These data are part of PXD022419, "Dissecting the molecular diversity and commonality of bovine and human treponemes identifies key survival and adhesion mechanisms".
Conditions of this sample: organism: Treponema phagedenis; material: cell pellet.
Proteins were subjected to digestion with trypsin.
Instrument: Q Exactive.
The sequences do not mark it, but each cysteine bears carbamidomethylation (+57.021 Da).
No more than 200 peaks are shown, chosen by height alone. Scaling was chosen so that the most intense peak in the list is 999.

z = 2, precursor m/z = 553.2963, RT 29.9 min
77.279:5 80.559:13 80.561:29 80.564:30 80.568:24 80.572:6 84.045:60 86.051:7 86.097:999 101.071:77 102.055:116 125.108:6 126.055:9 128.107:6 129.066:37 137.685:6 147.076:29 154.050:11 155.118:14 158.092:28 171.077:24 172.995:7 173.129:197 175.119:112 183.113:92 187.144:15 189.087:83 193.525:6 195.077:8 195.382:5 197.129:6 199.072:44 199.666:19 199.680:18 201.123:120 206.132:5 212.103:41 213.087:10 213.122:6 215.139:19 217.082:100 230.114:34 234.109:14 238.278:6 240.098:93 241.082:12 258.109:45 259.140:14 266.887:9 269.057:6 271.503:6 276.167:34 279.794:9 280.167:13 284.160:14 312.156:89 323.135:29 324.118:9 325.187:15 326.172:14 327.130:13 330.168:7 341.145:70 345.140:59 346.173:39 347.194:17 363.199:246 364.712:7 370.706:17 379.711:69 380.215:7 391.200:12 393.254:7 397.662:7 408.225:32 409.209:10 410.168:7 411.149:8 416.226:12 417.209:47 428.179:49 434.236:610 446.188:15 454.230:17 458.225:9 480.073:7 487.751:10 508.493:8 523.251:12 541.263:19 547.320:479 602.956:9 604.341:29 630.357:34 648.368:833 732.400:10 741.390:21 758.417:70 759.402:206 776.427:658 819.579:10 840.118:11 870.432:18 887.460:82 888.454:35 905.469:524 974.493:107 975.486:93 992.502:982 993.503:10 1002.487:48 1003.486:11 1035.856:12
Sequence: ISEQTLASTR, probability 0.99
PTMs: none
Elemental formula: C45H80N14O18
Precursor mass error: +0.5 ppm
Explained intensity: 88%
Bond coverage: 9 of 9
Observed mass: 1104.578 Da
Residues whose order the peaks leave open: none
Fragment ions: imm E-H2O at 84.045; imm L/I at 86.097; imm Q at 101.071; imm E at 102.055; y1-NH3 at 158.092; internal ST-H2O at 171.077; a2 at 173.129; y1 at 175.119; b2-H2O at 183.113; internal TL-CO at 187.144; internal ST at 189.087; internal TL-H2O at 197.129; internal SE-H2O at 199.072; b2 at 201.123; internal QT-H2O at 212.103; internal TL at 215.139; internal SE at 217.082; internal QT at 230.114; internal EQ-H2O at 240.098; internal EQ at 258.109; y2-NH3 at 259.140; y2 at 276.167; b3-H2O at 312.156; internal SEQ-H2O at 327.130; b3 at 330.168; internal SEQ at 345.140; y3-NH3 at 346.173; y3 at 363.199; y7-H2O²⁺ at 379.711; y7-H2O²⁺ isotope at 380.215; y4-H2O at 416.226; y4-NH3 at 417.209; y4 at 434.236; internal SEQT at 446.188; b4 at 458.225; y9-H2O²⁺ at 487.751; b5-H2O at 541.263; y5 at 547.320; y6-H2O at 630.357; y6 at 648.368; y7-H2O at 758.417; y7-NH3 at 759.402; y7 at 776.427; y8-H2O at 887.460; y8 at 905.469; y9-H2O at 974.493; y9 at 992.502; y9 isotope at 993.503